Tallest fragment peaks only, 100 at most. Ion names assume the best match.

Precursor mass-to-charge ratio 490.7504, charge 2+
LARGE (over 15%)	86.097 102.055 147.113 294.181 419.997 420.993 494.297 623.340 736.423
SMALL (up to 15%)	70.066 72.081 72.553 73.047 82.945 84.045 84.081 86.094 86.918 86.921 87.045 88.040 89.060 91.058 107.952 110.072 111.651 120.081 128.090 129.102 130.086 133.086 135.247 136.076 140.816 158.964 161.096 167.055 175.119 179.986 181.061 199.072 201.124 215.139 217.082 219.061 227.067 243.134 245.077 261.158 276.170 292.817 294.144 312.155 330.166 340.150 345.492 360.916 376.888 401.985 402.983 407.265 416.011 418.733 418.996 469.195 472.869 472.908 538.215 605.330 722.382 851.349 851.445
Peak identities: y1+ (147.11) | y2+ (294.18) | y3+ (407.27) | y4+ (494.30) | y5+ (623.34) | y6+ (736.42) | y7+ (851.45) | b2+ (245.08) | y1-H2O+ (129.10) | y1-NH3+ (130.09) | y2-H2O+ (276.17) | y5-H2O+ (605.33) | b2-H2O+ (227.07) | b3-H2O+ (340.15) | b4-H2O+ (469.20) | a1+ (102.06) | a2+ (217.08) | a3+ (330.17) | internal-SL (201.12) | internal-LE-CO (215.14) | internal-LE (243.13) | internal-LF (261.16) | immonium E-H2O (84.05) | immonium K-NH3 (84.08) | immonium L/I (86.10) | immonium D (88.04) | immonium F (120.08)
Peptide: EDLESLFK (confidence 0.99)
PTMs: none; Monoisotopic mass: 979.4862 Da; Cleavages seen: 7 of 7; Neutral mass: 979.486 Da

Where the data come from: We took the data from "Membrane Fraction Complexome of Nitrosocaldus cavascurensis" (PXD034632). The sample was prepared from Candidatus Nitrosocaldus cavascurensis. Sample details: material: cell membrane fraction; medium: freshwater medium with 1 mM ammonium chloride and 1 mM pyruvate; setting: bioreactor batch culture at 68 °C, pH 7.0; extract: n-dodecyl-beta-D-maltoside solubilized membrane proteins, blue-native PAGE gel bands. Peptides were generated by digestion with trypsin. Instrument = Q Exactive HF. Multiply charged fragments may be listed at their singly charged m/z, since the data were charge-deconvoluted.